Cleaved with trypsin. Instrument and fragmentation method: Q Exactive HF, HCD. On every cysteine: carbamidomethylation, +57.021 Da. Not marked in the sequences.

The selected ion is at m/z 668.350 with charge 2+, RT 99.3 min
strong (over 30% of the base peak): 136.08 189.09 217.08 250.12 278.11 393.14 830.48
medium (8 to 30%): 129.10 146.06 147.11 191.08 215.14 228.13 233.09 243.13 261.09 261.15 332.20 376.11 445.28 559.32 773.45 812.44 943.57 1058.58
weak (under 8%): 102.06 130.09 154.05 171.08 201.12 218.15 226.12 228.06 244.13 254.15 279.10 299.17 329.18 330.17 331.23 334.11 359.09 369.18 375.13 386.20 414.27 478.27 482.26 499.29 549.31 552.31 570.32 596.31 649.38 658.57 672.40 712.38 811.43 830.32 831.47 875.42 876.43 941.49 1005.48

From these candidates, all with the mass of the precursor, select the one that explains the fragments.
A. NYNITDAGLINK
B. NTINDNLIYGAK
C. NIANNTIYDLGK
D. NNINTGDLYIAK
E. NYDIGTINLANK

It's E: NYDIGTINLANK. The b and y ion matches total 5 for A, 3 for B, 3 for C, 4 for D and 12 for E.

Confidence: very strong, 98%
Fragment ions: 250.12 [a2], 278.11 [b2], 136.08 [Y immonium], 393.14 [b3], 830.48 [y8], 261.09 [b2-NH3], 332.20 [y3], 261.15 [y2], 1058.58 [y10], 559.32 [y5], 129.10 [y1-H2O], 147.11 [y1], 445.28 [y4], 376.11 [b3-NH3], 228.13 [internal-IN], 215.14 [internal-TI], 773.45 [y7], 943.57 [y9], 244.13 [y2-NH3], 375.13 [b3-H2O], 279.10 [internal-YD], 386.20 [internal-GTIN], 299.17 [internal-NLA], 130.09 [y1-NH3], 672.40 [y6], 329.18 [internal-TIN]